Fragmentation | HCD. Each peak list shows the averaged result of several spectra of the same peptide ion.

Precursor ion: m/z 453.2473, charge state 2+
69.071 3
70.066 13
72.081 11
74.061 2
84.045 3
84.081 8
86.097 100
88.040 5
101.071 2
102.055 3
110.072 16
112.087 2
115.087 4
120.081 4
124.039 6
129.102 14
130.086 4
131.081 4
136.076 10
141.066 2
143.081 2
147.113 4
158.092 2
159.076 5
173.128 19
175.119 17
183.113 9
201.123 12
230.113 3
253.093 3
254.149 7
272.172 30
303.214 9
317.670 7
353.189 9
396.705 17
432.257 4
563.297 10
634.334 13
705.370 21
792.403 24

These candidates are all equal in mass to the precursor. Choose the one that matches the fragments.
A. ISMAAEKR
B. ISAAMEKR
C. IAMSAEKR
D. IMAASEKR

Final answer: B, ISAAMEKR.

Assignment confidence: 0.99
Fragment ions: {"y(1) +R": 175.119, "y(2) +K": 303.214, "y(3) +E": 432.257, "y(4) +M": 563.297, "y(5) +A": 634.334, "y(5) 2+": 317.670, "y(6) +A": 705.370, "y(6) 2+": 353.189, "y(7) +S": 792.403, "y(7) 2+": 396.705, "b(2) +IS": 201.123, "y(1)-NH3": 158.092, "b(2)-H2O": 183.113, "b(3)-H2O": 254.149, "a(2)": 173.128, "int(AA-CO)": 115.087, "int(SA-CO)": 131.081, "int(SA-H2O)": 141.066, "int(AA)": 143.081, "int(SA)": 159.076, "int(SAA)": 230.113, "immonium E-H2O": 84.045, "immonium K-NH3": 84.081, "immonium L/I": 86.097, "immonium E": 102.055, "immonium R-NH3": 112.087}